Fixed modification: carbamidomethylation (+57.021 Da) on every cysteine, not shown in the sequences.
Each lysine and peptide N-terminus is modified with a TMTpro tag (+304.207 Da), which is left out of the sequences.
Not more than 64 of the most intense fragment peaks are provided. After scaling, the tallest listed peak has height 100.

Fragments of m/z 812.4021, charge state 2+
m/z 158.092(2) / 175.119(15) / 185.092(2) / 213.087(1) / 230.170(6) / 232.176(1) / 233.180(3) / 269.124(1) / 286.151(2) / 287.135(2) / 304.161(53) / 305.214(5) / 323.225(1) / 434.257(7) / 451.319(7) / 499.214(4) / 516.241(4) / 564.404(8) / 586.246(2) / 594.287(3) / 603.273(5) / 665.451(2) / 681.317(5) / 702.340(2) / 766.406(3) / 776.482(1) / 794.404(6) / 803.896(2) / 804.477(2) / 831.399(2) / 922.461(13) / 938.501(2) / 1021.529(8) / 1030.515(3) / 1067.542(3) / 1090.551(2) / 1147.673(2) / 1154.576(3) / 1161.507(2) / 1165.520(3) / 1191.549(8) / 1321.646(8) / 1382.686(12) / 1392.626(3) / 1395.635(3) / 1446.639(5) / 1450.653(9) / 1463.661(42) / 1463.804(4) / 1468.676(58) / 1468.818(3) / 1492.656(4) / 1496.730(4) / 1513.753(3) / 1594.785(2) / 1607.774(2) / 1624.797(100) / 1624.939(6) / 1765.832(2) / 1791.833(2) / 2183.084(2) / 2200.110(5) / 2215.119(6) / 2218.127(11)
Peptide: ECSLQVSPDER
Reliability: 99%
Molecular formula: C60[13C]7H111N17[15N]2O25S
Calculated mass: 1622.7895 Da
Share of listed intensity explained: 29%
Bonds covered: 9 of 10
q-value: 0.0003
Peaks accounted for: y2 = 304.161 | y1 = 175.119 | b5 = 922.461 | b6 = 1021.529 | b1 = 434.257 | b4 = 794.404 | y5 = 603.273 | b3 = 681.317 | intact tag = 305.214 | y4-NH3 = 499.214 | y4 = 516.241 | a4 = 766.406 | y9 = 1030.515 | b2 = 594.287 | y2-NH3 = 287.135 | y6 = 702.340 | b7-H2O = 1090.551 | y2-H2O = 286.151 | y1-NH3 = 158.092 | y5-NH3 = 586.246

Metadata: The sample was obtained from Python bivittatus. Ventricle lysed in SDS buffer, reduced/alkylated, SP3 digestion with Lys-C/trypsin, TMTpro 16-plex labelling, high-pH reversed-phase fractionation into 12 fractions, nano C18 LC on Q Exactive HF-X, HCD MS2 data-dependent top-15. Sample conditions: material: heart ventricle tissue; mixed: pooled feeding timepoints (TMT multiplex). The protease here was trypsin. The instrument in this experiment was Q Exactive HF-X. Where isotope peaks gave a fragment's charge, it was converted to its singly charged m/z.